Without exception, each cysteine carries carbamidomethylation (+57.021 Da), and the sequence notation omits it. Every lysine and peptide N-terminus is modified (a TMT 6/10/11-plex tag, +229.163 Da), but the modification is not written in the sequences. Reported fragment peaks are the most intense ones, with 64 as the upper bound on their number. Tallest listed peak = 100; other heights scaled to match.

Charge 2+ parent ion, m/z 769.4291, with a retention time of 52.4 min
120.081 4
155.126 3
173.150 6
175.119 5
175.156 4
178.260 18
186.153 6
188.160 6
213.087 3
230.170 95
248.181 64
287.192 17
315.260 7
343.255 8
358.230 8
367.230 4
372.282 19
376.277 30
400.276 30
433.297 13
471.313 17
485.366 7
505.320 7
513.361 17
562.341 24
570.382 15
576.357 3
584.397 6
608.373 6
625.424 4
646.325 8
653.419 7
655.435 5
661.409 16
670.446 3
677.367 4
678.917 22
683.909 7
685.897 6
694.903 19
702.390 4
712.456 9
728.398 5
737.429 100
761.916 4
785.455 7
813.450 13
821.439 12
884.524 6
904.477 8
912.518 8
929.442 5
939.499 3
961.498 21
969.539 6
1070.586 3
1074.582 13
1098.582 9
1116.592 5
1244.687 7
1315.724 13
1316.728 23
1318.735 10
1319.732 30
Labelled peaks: 376.277 -> y1, 505.320 -> y2, 562.341 -> y3, 661.409 -> y4, 821.439 -> y5, 287.192 -> b1, 400.276 -> b2, 513.361 -> b3, 570.382 -> b4, 904.477 -> y6-CH4SO, 961.498 -> y7-CH4SO, 1074.582 -> y8-CH4SO, 653.419 -> b5-CH4SO, 813.450 -> b6-CH4SO, 912.518 -> b7-CH4SO, 969.539 -> b8-CH4SO, 1098.582 -> b9-CH4SO, 372.282 -> a2, 485.366 -> a3, 737.429 -> parent-CH4SO++, 230.170 -> tag ion
First choice: GLLGM(+15.99)CVGEK, probability 0.99
Molecular formula: C60[13C]8H118N14[15N]2O19S2 | Theoretical neutral mass: 1536.8410 Da | Precursor error: +1.7 ppm | Intensity explained: 54% | Organism: Cricetulus griseus | Order taken from the database: none

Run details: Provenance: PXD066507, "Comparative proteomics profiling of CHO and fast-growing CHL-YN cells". This sample is of Cricetulus griseus origin. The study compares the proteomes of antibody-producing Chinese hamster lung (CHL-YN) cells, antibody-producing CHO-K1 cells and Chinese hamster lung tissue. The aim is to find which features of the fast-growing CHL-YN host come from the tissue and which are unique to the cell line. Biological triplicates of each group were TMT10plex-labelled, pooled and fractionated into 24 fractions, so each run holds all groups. Sample details: tmt channels: CHO-K1-IgG cells, CHL-YN-IgG cells, lung tissue (triplicates); fraction: 24. Proteolytic enzyme: trypsin. MS/MS on Orbitrap Fusion Lumos, fragmentation by HCD.